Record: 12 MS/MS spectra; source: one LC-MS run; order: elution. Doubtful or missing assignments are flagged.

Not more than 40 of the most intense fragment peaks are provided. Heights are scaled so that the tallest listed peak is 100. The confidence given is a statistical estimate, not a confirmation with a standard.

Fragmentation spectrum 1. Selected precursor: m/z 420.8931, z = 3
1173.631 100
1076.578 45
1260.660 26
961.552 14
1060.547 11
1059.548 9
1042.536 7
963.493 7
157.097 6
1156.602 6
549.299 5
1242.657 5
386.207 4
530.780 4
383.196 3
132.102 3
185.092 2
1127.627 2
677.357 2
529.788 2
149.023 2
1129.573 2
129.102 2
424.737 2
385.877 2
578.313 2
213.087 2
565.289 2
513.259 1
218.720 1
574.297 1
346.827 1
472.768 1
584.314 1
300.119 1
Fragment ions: 132.102 = y1 +L, 549.299 = y5, 677.357 = y6 +Q, 961.552 = y8 +RK, 1076.578 = y9 +D, 1173.631 = y10 +P, 185.092 = b2 +SP, 300.119 = b3 +D, 584.314 = b5 +RK, 1042.536 = b9, 1129.573 = b10 +S, 565.289 = b10^2, 472.768 = y8-17^2, 1059.548 = y9-17, 529.788 = y9-18^2, 1156.602 = y10-17, 578.313 = y10-18^2, 513.259 = b9-17^2, 157.097 = a2, 1260.660 = precursor, 213.087 = int(PD), 1060.547 = y9-17 M+1
First choice: SPDRKQSRSSL - near certain
Elemental formula: C50H89N19O19
Share of listed intensity explained: 87%
Protein match: Rab11 family-interacting protein 5 (RAB11FIP5, Q9BXF6)
Measured neutral mass: 1259.657 Da

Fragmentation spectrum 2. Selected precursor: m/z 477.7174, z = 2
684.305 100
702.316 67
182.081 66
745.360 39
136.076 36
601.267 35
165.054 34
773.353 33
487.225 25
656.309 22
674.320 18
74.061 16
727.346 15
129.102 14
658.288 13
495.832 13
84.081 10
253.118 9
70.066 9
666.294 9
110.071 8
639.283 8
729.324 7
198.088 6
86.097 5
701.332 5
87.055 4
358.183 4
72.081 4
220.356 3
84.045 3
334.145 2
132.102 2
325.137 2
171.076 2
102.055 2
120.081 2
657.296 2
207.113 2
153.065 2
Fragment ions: 182.081 = y1 +Y, 253.118 = y2 +A, 358.183 = b4, 487.225 = b5 +E, 601.267 = b6 +N, 702.316 = b7 +T, 773.353 = b8 +A, 684.305 = b7-18, 674.320 = a7, 745.360 = a8, 74.061 = T immonium, 84.045 = E-18 immonium, 87.055 = N immonium, 102.055 = E immonium, 136.076 = Y immonium
First choice: RSGGENTAY - near certain
Elemental formula: C38H59N13O16
Share of listed intensity explained: 69%
Protein match: Axin-2 (AXIN2, Q9Y2T1)
Measured neutral mass: 953.420 Da

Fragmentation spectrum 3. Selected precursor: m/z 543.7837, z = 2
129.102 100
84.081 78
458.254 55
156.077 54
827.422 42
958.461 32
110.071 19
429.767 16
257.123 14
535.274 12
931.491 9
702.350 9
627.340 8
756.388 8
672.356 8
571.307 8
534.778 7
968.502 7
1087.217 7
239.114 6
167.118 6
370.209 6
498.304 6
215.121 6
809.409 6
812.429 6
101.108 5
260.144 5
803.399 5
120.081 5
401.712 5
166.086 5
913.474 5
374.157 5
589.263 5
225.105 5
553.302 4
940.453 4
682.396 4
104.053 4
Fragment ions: 156.077 = y1 +H, 257.123 = y2 +T, 370.209 = y3 +L, 498.304 = y4 +K, 627.340 = y5 +E, 756.388 = y6 +E, 827.422 = y7 +A, 958.461 = y8 +M, 260.144 = b2 +KM, 589.263 = b5 +AEE, 931.491 = b8 +KLT, 239.114 = y2-18, 809.409 = y7-18, 940.453 = y8-18, 812.429 = b7-18, 913.474 = b8-18, 101.108 = a1, 534.778 = precursor-18^2, 535.274 = precursor-17^2, 84.081 = K-17 immonium, 104.053 = M immonium, 110.071 = H immonium
First choice: KMAEEKLTH - near certain
Elemental formula: C46H79N13O15S
Share of listed intensity explained: 57%
Protein match: Stathmin (STMN1, P16949)
Measured neutral mass: 1085.553 Da

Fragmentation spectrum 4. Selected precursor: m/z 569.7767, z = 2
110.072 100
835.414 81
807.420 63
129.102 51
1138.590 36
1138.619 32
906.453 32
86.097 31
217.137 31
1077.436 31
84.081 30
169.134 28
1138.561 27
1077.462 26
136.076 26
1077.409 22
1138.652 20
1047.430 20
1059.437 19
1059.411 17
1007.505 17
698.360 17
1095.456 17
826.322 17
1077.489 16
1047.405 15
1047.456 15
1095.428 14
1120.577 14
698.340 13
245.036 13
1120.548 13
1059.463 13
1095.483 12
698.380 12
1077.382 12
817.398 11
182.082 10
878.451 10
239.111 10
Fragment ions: 182.082 = y1 +Y, 217.137 = a2, 86.097 = L/I immonium, 110.072 = H immonium, 136.076 = Y immonium
First choice: LMTHHVHTY - toss-up
Measured neutral mass: 1137.539 Da

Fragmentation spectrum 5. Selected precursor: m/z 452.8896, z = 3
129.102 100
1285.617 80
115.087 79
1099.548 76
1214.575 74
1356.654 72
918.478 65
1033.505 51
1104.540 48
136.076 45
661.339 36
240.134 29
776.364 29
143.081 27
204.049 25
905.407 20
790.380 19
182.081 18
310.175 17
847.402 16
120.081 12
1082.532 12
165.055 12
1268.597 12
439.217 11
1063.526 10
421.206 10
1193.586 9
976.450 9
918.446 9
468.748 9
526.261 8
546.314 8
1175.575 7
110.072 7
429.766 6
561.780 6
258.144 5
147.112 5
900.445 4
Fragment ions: 182.081 = y1 +Y, 310.175 = y2 +K, 439.217 = y3 +E, 1099.548 = y8, 1214.575 = y9 +D, 1285.617 = y10 +A, 143.081 = b2 +AA, 918.446 = b8, 1175.575 = b10 +EK, 421.206 = y3-18, 1082.532 = y8-17, 1268.597 = y10-17, 115.087 = a2, 1356.654 = precursor, 240.134 = int(EK-18), 258.144 = int(EK), 546.314 = int(FRNK), 120.081 = F immonium, 136.076 = Y immonium
First choice: AADFRNKDEKY - near certain
Elemental formula: C59H89N17O20
Share of listed intensity explained: 55%
Protein match: Heat shock protein 105 kDa (HSPH1, Q92598)
Measured neutral mass: 1355.647 Da

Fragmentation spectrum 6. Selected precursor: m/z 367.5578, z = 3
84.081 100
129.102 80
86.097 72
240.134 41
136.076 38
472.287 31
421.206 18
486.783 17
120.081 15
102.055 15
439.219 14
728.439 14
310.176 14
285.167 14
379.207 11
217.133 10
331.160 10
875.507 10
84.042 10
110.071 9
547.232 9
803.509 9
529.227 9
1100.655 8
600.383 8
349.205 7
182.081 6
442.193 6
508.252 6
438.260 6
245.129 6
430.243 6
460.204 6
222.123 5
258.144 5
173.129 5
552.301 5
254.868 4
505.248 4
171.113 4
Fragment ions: 472.287 = y4, 600.383 = y5 +K, 728.439 = y6 +Q, 875.507 = y7 +F, 438.260 = y7^2, 486.783 = y8^2 +P, 1100.655 = precursor, 84.081 = K-17 immonium, 86.097 = L/I immonium, 120.081 = F immonium
First choice: KPFQKPRSL - near certain
Elemental formula: C51H85N15O12
Share of listed intensity explained: 42%
Protein match: Storkhead-box protein 1 (STOX1, Q6ZVD7)
Measured neutral mass: 1099.652 Da
Looks chimeric with: KSDESLEKY [z=3] - 182.081 = y1, 310.176 = y2, 331.160 = b3, 439.219 = y3, 460.204 = b4, 547.232 = b5, 552.301 = y4

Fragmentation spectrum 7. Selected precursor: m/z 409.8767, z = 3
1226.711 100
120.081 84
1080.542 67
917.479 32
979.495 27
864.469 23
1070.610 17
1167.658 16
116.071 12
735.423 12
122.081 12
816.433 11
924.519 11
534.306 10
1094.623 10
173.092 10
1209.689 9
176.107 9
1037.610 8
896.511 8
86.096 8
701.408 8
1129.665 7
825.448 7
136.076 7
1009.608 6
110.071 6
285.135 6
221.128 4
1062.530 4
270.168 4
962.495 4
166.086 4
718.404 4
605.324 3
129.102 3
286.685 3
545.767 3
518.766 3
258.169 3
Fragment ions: 735.423 = y5, 864.469 = y6 +E, 979.495 = y7 +D, 1080.542 = y8 +T, 605.324 = y4-17, 718.404 = y5-17, 1062.530 = y8-18, 221.128 = a2, 86.096 = L/I immonium, 120.081 = F immonium, 136.076 = Y immonium
First choice: FTDELRQRY - near certain
Elemental formula: C54H82N16O17
Share of listed intensity explained: 42%
Protein match: Dipeptidyl peptidase 2 (DPP7, Q9UHL4)
Measured neutral mass: 1226.608 Da

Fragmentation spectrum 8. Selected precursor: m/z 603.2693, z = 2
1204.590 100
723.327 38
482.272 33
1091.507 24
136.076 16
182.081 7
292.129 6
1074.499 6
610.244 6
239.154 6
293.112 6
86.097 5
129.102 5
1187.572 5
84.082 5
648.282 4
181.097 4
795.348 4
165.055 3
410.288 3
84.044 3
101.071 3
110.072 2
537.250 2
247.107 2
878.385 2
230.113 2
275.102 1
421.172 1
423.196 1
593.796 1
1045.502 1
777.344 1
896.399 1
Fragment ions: 182.081 = y1 +Y, 648.282 = b6, 795.348 = b7 +F, 896.399 = b8 +T, 292.129 = y2-18, 293.112 = y2-17, 777.344 = b7-18, 878.385 = b8-18, 84.044 = E-18 immonium, 84.082 = K-17 immonium, 101.071 = Q immonium, 136.076 = Y immonium
First choice: KSSESEFTQY - very likely
Elemental formula: C52H76N12O21
Share of listed intensity explained: 19%
Protein match: Protein ITPRID2 (ITPRID2, P28290)
Measured neutral mass: 1204.524 Da

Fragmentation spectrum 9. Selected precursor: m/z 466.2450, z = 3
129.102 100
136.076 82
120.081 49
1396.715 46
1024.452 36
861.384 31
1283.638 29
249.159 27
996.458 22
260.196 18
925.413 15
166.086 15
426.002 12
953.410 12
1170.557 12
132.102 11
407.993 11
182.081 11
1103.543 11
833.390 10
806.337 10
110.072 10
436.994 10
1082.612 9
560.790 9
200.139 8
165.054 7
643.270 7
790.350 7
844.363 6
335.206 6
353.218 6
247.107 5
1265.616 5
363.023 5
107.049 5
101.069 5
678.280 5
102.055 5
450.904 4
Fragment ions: 132.102 = y1 +L, 260.196 = y2 +K, 560.790 = y9^2, 1283.638 = y10 +Y, 1265.616 = b10, 1103.543 = y9-17, 249.159 = a2, 1396.715 = precursor, 101.069 = Q immonium, 120.081 = F immonium, 136.076 = Y immonium
First choice: IYQDRDQFAKL - very likely
Elemental formula: C63H97N17O19
Share of listed intensity explained: 42%
Protein match: Flotillin-2 (FLOT2, Q14254)
Measured neutral mass: 1395.713 Da

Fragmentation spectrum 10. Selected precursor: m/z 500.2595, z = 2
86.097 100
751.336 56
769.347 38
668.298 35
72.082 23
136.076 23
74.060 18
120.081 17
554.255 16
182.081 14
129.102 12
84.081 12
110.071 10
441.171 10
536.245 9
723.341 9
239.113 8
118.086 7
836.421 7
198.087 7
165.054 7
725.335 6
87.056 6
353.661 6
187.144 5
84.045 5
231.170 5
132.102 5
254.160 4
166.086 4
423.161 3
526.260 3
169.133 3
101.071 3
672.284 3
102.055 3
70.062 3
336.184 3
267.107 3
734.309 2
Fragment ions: 118.086 = y1 +V, 231.170 = y2 +L, 239.113 = b2 +HT, 441.171 = b4 +DS, 554.255 = b5 +L, 668.298 = b6 +N, 769.347 = b7 +T, 423.161 = b4-18, 536.245 = b5-18, 751.336 = b7-18, 526.260 = a5, 72.082 = V immonium, 74.060 = T immonium, 86.097 = L/I immonium, 87.056 = N immonium, 110.071 = H immonium
First choice: HTDSLNTLV - near certain
Elemental formula: C42H70N12O16
Share of listed intensity explained: 68%
Protein match: Plexin-B2 (PLXNB2, O15031)
Measured neutral mass: 998.504 Da

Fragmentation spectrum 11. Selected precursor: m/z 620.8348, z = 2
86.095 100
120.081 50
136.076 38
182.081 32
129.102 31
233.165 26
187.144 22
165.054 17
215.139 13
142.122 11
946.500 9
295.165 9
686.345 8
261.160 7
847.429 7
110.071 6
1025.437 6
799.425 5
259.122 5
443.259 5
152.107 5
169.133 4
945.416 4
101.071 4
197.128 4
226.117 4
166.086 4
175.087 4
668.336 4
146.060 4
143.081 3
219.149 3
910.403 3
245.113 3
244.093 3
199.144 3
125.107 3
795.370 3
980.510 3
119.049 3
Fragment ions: 182.081 = y1 +Y, 295.165 = y2 +L, 980.510 = y8, 261.160 = b2 +FL, 847.429 = b7, 946.500 = b8 +V, 233.165 = a2, 244.093 = int(DQ), 443.259 = int(SQKV), 86.095 = L/I immonium, 101.071 = Q immonium, 120.081 = F immonium, 136.076 = Y immonium
First choice: FLDQSQKVLY - very likely
Elemental formula: C58H89N13O17
Share of listed intensity explained: 62%
Protein match: Zinc finger protein 577 (ZNF577, Q9BSK1)
Measured neutral mass: 1239.655 Da

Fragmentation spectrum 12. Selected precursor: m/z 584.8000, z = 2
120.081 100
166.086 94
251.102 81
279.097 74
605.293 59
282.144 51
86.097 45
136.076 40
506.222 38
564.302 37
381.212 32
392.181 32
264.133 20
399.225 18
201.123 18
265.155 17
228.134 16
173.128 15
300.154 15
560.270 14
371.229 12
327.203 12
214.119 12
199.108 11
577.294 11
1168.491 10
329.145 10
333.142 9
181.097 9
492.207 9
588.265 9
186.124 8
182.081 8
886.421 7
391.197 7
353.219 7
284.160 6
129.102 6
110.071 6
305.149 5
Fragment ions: 166.086 = y1 +F, 265.155 = y2 +V, 564.302 = y5 +PTT, 279.097 = b2 +DY, 392.181 = b3 +I, 506.222 = b4 +N, 605.293 = b5 +V, 588.265 = b5-17, 251.102 = a2, 577.294 = a5, 173.128 = int(TV-28), 181.097 = int(PT-18), 186.124 = int(NV-28), 199.108 = int(PT), 201.123 = int(TV), 214.119 = int(NV), 228.134 = int(IN), 282.144 = int(PTT-18), 300.154 = int(PTT), 327.203 = int(INV), 391.197 = int(YIN), 399.225 = int(VPTT), 86.097 = L/I immonium, 120.081 = F immonium, 136.076 = Y immonium
First choice: DYINVPTTVF - near certain
Elemental formula: C55H81N11O17
Share of listed intensity explained: 84%
Protein match: Thioredoxin reductase 3 (TXNRD3, Q86VQ6)
Measured neutral mass: 1167.585 Da

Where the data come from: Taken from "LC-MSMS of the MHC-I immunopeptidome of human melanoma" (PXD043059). Material from Homo sapiens was analysed. Experimental condition: extract: MHC class I immunoprecipitated peptides. Digestion: none; peptides measured without protease treatment. Measurements were performed with orbitrap as the instrument.